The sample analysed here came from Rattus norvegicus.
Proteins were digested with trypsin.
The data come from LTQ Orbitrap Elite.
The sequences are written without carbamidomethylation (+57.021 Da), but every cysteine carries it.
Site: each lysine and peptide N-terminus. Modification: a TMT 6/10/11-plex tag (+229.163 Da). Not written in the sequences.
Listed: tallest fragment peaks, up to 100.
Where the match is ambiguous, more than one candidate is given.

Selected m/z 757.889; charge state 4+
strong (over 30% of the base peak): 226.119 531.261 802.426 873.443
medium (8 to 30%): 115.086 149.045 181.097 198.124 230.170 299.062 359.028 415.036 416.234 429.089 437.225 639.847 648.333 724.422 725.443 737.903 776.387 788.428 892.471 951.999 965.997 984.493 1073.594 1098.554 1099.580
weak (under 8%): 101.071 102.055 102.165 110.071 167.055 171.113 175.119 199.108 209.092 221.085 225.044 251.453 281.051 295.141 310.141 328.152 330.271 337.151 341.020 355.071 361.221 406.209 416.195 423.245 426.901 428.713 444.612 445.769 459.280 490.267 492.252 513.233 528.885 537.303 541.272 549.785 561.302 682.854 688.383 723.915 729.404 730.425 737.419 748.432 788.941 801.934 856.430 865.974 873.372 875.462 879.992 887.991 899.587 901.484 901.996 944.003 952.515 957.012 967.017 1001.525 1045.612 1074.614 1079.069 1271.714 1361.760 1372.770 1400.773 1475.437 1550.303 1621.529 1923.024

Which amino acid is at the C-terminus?
Arginine [R].

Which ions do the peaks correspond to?
101.071 immonium Q; 102.055 immonium E; 110.071 immonium H; 171.113 internal PT-CO; 175.119 y(1); 181.097 internal PT-H2O; 198.124 internal PQ-CO; 199.108 internal PT; 226.119 internal PQ; 230.170 whole tag; 310.141 internal EPT-H2O; 328.152 internal EPT; 361.221 y(3); 416.234 b(2); 426.901 b(9)+++; 428.713 y(8)-NH3++; 437.225 y(8)++; 490.267 y(4); 492.252 y(9)-H2O++; 513.233 internal PQSAE; 531.261 b(3); 541.272 y(10)-NH3++; 549.785 y(10)++; 561.302 y(5); 639.847 b(9)++; 648.333 y(6); 729.404 b(11)-NH3++; 737.903 b(11)++; 776.387 y(7); 802.426 b(12)++; 856.430 y(8)-NH3; 873.443 y(8); 892.471 b(14)-H2O++; 901.484 b(14)++; 965.997 b(15)++; 1098.554 y(10)

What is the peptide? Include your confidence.
ADDPHFRPLPVEPTEPQPQSAEVSR [secure]

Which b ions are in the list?
b2, b3, b9, b11, b12, b14 and b15.

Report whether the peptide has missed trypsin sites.
No.